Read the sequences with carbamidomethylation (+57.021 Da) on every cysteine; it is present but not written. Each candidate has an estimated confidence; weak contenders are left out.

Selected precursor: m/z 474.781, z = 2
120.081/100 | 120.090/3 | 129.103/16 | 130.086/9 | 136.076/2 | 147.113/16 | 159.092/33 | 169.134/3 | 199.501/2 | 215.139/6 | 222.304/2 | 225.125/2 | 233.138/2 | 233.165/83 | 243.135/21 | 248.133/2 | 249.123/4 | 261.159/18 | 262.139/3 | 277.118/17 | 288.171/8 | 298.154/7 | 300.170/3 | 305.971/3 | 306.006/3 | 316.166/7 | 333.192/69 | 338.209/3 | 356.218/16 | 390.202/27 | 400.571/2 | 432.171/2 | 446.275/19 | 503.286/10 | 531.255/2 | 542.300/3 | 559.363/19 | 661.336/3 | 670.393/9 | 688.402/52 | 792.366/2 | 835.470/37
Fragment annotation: 120.081 -> immonium F | 233.165 -> a2 | 333.192 -> y2 | 688.402 -> y5 | 835.470 -> y6 | 159.092 -> immonium W | 390.202 -> b3 | 243.135 -> internal-EL | 559.363 -> y4 | 446.275 -> y3 | 261.159 -> b2 | 277.118 -> internal-FE | 356.218 -> internal-ELL | 147.113 -> y1 | 129.103 -> y1-H2O | 503.286 -> b4 | 670.393 -> y5-H2O | 130.086 -> y1-NH3 | 316.166 -> y2-NH3 | 215.139 -> internal-EL-CO | 249.123 -> internal-FE-CO | 300.170 -> internal-LW | 338.209 -> internal-ELL-H2O | 542.300 -> internal-ELLW | 225.125 -> internal-EL-H2O
Sequences that fit: {"LFELLWK": "99%"}
Mods: none
Monoisotopic mass: 947.5480 Da
Matched intensity: 92%
Cleavages seen: 6 of 6
Species: Clostridioides difficile
Neutral mass: 947.547 Da
Order not fixed by the main ion series: none

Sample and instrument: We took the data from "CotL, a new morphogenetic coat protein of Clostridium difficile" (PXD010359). In terms of species, the sample is from Clostridioides difficile 630. Recorded for this sample: strain: 630; material: spores; extract: total spore proteins, urea 8 M. The proteins had been digested by trypsin. Peptides were fragmented with HCD and the spectra were recorded on Q Exactive HF.